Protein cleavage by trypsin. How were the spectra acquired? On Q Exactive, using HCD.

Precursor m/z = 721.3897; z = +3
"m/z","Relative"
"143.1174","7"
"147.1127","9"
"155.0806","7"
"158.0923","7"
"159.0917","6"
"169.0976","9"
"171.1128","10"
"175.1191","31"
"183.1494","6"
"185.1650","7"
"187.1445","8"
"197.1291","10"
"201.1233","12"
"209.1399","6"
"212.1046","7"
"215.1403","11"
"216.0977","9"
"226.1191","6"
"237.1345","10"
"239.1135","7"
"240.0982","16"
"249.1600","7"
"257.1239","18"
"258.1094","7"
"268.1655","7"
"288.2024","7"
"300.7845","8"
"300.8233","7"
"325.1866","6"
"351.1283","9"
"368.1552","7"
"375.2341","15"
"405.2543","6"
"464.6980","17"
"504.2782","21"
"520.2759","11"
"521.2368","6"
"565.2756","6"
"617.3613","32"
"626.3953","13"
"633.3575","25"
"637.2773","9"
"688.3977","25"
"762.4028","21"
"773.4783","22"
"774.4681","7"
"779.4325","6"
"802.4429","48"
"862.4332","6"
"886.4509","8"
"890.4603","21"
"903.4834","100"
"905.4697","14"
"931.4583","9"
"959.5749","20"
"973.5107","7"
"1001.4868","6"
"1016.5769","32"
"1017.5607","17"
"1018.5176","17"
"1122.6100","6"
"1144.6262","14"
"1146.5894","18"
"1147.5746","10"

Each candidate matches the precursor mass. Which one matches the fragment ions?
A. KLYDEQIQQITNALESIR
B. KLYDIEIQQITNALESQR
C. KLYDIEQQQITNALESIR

C, sequence KLYDIEQQQITNALESIR.

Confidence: very strong
What each peak is:
158.0923	y1-NH3
175.1191	y1
187.1445	internal IT-CO
197.1291	internal IT-H2O
201.1233	internal SI
215.1403	internal IT
216.0977	internal TN
240.0982	internal EQ-H2O
257.1239	internal QQ
258.1094	internal EQ
288.2024	y2
375.2341	y3
405.2543	b3
504.2782	y4
520.2759	b4
565.2756	b9-NH3 2+
617.3613	y5
633.3575	b5
688.3977	y6
762.4028	b6
802.4429	y7
886.4509	y8-NH3
890.4603	b7
903.4834	y8
1001.4868	b8-NH3
1016.5769	y9
1018.5176	b8
1144.6262	y10
1146.5894	b9